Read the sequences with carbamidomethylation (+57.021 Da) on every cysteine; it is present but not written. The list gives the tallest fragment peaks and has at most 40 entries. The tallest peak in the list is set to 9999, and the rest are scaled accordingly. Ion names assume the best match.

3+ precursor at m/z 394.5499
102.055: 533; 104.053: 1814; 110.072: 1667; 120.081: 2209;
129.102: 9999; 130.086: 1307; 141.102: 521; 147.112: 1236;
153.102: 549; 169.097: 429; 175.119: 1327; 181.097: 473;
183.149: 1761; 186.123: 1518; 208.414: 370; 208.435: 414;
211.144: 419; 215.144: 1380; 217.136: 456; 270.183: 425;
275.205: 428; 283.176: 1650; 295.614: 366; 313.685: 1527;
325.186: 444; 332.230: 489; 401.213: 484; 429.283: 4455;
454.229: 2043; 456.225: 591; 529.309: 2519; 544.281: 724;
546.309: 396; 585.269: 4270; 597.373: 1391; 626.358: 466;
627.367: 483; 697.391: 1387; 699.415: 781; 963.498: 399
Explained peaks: 147.112 = y1, 275.205 = y2, 332.230 = y3, 429.283 = y4, 215.144 = y4 2+, 597.373 = y6, 456.225 = b4, 585.269 = b5, 129.102 = y1-H2O, 130.086 = y1-NH3, 283.176 = int PGK, 325.186 = int PIN, 454.229 = int PINE, 102.055 = imm. E, 104.053 = imm. M
First choice: MPINEPAPGKK, secure
Elemental formula: C52H88N14O15S; Mass error: +0.4 ppm; Cleavages seen: 6 of 10; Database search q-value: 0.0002; Protein: 4-hydroxyphenylpyruvate dioxygenase (HPD, P32754); Precursor neutral mass: 1180.628 Da

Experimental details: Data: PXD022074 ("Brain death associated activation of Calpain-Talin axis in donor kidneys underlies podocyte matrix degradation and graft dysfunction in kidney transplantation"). Taxon: Homo sapiens. Sample conditions: run type: fraction series; material: kidney cortex biopsy, pooled; fraction: gel slice 15. Digestion was done with trypsin. These spectra were measured on Q Exactive HF.